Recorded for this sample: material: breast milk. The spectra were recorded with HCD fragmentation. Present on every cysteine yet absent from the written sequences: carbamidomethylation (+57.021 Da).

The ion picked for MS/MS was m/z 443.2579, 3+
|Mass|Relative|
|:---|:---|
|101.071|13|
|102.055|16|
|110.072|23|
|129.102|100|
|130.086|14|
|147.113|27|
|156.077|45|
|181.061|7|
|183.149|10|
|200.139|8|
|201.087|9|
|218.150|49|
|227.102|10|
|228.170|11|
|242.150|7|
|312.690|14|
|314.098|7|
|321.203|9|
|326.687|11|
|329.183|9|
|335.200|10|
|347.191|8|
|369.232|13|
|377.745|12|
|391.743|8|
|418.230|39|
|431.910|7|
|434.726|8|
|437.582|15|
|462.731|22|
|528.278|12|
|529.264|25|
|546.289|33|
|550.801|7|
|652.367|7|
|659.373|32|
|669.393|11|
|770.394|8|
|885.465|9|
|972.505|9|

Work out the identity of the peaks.
147.113 -> y1; 218.150 -> y2; 347.191 -> y3; 418.230 -> y4; 546.289 -> y5; 659.373 -> y6; 885.465 -> y8; 972.505 -> y9; 550.801 -> y10^2; 228.170 -> b2; 669.393 -> b6; 335.200 -> b6^2; 391.743 -> b7^2; 129.102 -> y1-H2O; 130.086 -> y1-NH3; 200.139 -> y2-H2O; 329.183 -> y3-H2O; 528.278 -> y5-H2O; 529.264 -> y5-NH3; 434.726 -> y8-NH3^2; 652.367 -> b6-NH3; 326.687 -> b6-NH3^2; 437.582 -> precursor-NH3^3; 201.087 -> AE internal; 227.102 -> PE internal; 242.150 -> LQ internal; 101.071 -> imm(Q); 102.055 -> imm(E)

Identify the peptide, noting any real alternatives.
KVKSPELQAEAK, confident, 99%

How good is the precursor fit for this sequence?
The m/z calculates to 443.2575, so the error is +0.9 ppm.